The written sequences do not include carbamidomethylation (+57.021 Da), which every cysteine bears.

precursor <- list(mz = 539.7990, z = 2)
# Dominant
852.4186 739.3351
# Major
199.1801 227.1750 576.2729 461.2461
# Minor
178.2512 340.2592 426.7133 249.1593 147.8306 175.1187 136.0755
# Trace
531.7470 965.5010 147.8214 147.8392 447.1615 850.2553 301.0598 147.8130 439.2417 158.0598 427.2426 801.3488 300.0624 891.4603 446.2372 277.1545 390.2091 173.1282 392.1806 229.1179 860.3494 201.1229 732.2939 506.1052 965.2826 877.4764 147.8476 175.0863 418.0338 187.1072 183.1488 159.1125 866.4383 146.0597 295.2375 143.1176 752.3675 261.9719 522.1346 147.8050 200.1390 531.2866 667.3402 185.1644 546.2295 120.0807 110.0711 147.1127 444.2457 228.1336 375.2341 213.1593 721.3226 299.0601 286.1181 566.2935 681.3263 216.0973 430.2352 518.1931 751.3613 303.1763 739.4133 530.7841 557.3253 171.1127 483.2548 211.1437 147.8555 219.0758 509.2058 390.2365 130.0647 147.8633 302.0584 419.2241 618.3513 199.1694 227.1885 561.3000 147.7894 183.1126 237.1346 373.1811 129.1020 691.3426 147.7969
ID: LLIYDASNR[Methyl]
Match confidence: tentative, 45%
Precursor neutral mass: 1077.583 Da
Assignments:
mz,ion
136.0755,immonium Y
199.1801,a2
227.1750,b2
249.1593,int. IY-CO
277.1545,int. IY
303.1763,y2
340.2592,b3
373.1811,y3-NH3
390.2091,y3
390.2365,int. LIY
392.1806,int. IYD
426.7133,y7(2+)
461.2461,y4
483.2548,y8(2+)
531.2866,precursor-NH3(2+)
576.2729,y5
618.3513,b5
721.3226,y6-H2O
739.3351,y6
852.4186,y7
965.5010,y8

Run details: The sample analysed here came from Homo sapiens. Enzyme: trypsin. Acquisition: HCD on Orbitrap Fusion Lumos.